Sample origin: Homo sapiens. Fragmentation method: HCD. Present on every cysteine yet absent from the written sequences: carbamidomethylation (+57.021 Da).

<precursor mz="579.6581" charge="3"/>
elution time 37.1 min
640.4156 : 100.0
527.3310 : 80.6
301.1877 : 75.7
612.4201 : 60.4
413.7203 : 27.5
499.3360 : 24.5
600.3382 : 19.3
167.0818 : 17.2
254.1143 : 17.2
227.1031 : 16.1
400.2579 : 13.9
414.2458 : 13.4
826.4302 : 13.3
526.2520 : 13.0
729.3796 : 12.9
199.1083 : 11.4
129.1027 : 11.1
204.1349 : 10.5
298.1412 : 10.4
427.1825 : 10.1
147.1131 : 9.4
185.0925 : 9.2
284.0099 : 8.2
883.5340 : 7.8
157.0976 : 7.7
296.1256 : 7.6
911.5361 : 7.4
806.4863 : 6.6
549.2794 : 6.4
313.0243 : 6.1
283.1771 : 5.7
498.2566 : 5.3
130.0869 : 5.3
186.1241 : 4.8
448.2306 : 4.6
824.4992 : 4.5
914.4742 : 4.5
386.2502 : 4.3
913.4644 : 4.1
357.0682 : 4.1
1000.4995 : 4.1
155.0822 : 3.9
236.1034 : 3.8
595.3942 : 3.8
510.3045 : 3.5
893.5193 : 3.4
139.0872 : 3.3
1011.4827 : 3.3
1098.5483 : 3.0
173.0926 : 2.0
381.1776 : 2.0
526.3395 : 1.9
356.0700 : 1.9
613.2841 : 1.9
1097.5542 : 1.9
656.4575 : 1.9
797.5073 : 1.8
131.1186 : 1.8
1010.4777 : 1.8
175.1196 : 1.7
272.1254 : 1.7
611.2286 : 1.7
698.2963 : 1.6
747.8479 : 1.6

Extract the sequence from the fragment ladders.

The neutral mass is 1735.952 Da for the 3+ precursor at m/z 579.6581.

y fragments, read from the C-terminus, starting with one water and one proton (19.018):
y1 147.1131: +128.0953 = K
y2 204.1349: +57.0218 = G
y3 301.1877: +97.0528 = P
y4 400.2579: +99.0702 = V
y6 600.3382: +200.0803 = a gap that may be A + E (this step gives no order)
y7 729.3796: +129.0414 = E
y8 826.4302: +97.0506 = P
y9 913.4644: +87.0342 = S
y10 1000.4995: +87.0351 = S
y11 1097.5542: +97.0547 = P
From the end of the y ladder to the whole peptide (MH+): 639.41 = a gap that this step does not resolve

Starting from a proton (1.007), the b series reads from the N-terminus:
b(n) 414.2458: +413.2385 = a gap that this step does not resolve
b(n) 527.3310: +113.0852 = L/I
b(n) 640.4156: +113.0846 = L/I
b(n) 824.4992: +184.0836 = a gap that may be P + S (this step gives no order)
b(n) 911.5361: +87.0369 = S

These singly charged ions give only part of the sequence: <gap 413.2385>LLPSSPE<gap 200.0803>VPGK. L is written for L/I.

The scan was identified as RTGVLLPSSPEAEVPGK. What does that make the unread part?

413.2385 Da is RTGV, whose residues add up to 413.239.
200.0803 Da is AE, whose residues add up to 200.080.
Peptide mass: 1735.947 Da (calculated).

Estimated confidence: firm
Annotation: y1 (147.1131) | y2 (204.1349) | y3 (301.1877) | y4 (400.2579) | y6 (600.3382) | y7 (729.3796) | y8 (826.4302) | y8^2+ (413.7203) | y9 (913.4644) | y10 (1000.4995) | y11 (1097.5542) | y11^2+ (549.2794) | b4 (414.2458) | b5 (527.3310) | b6 (640.4156) | b8 (824.4992) | b9 (911.5361) | y1-H2O (129.1027) | y1-NH3 (130.0869) | y2-H2O (186.1241) | y3-H2O (283.1771) | y9-H2O^2+ (448.2306) | b5-NH3 (510.3045) | b8-H2O (806.4863) | b9-H2O (893.5193) | a4 (386.2502) | a5 (499.3360) | a6 (612.4201) | a9 (883.5340) | internal PG (155.0822) | internal GV (157.0976) | internal PS-H2O (167.0818) | internal PS (185.0925) | internal PE-CO (199.1083) | internal PE (227.1031) | internal PSS-H2O (254.1143) | internal PSS (272.1254) | internal PEA (298.1412) | internal PEAE (427.1825) | internal PEAEV (526.2520) | y9 13C (914.4742)